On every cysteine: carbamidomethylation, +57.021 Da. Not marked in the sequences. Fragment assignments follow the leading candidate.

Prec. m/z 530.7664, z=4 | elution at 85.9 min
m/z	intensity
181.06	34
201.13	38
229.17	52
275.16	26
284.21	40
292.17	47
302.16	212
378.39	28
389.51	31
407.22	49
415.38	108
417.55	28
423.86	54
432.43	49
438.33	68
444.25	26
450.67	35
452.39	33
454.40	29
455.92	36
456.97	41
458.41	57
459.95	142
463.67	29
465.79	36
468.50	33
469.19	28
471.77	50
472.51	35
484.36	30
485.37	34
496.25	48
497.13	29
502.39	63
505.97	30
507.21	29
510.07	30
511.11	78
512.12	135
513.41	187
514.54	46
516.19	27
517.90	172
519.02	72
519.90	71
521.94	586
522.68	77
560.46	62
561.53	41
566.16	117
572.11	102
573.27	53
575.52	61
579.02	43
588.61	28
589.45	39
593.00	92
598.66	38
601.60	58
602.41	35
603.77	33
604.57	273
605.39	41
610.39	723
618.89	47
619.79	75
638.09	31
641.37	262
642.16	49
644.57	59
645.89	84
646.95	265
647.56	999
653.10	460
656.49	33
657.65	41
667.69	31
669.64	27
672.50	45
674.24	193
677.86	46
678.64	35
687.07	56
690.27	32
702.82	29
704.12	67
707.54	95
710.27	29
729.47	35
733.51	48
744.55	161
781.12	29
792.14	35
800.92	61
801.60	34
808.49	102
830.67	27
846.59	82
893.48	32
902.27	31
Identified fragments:
- 653.10: y_15 3+
- 744.55: y_11 2+
- 572.11: y_13 3+
- 808.49: y_6
- 707.54: b_11 2+ or y_5
- 593.00: b_9 2+
- 407.22: b_3
- 292.17: b_2
Plausible peptides: {"YQDLLDK[Label:13C(6)15N(2)]YHQTFQNYK[Label:13C(6)15N(2)]": "99%"}
PTMs: a heavy SILAC label on K7 and a heavy SILAC label on K16 | Theoretical neutral mass: 2119.0346 Da | Protein's organism: Staphylococcus aureus | Neutral mass: 2119.036 Da | Residues the ladder does not order: D6-H9, T11-K16

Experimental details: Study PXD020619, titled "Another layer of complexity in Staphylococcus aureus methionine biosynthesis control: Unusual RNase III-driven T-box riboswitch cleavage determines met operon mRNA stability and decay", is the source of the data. Sample source (organism): Staphylococcus aureus subsp. aureus str. Newman. Digestion protease: trypsin. MS/MS fragmentation: CID. MS2 resolution: low (0.5 m/z tolerance).